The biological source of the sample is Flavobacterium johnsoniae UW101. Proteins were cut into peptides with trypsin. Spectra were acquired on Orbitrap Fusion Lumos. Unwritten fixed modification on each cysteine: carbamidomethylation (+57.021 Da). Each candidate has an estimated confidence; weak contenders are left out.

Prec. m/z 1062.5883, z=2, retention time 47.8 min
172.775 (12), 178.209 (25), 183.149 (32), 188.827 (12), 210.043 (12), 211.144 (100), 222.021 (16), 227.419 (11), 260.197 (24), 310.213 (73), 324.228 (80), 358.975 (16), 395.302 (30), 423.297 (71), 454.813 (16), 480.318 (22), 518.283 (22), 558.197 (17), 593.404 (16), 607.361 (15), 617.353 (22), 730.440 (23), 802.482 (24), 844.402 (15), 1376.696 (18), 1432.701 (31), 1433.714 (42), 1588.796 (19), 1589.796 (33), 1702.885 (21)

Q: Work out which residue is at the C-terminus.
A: Lysine, symbol K.

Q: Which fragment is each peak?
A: 260.197 [y2], 518.283 [y4], 617.353 [y5], 730.440 [y6], 1432.701 [y13], 1588.796 [y15], 211.144 [b2], 324.228 [b3], 423.297 [b4], 593.404 [b6], 183.149 [a2], 395.302 [a4], 310.213 [internal-PLV], 480.318 [internal-PLVLG], 1433.714 [y13 M+1], 1589.796 [y15 M+1]

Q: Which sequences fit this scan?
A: LPLVLGVGGNNTMQIVEELK, firm, 99%

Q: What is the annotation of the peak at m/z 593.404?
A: m/z 593.404 is assigned as b6, that is, the first 6 residues (LPLVLG), charge 1+.

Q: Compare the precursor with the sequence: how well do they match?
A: Calculation gives m/z 1062.5903, hence an error of -1.9 ppm.

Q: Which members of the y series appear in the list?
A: y2, y4, y5, y6, y13 and y15.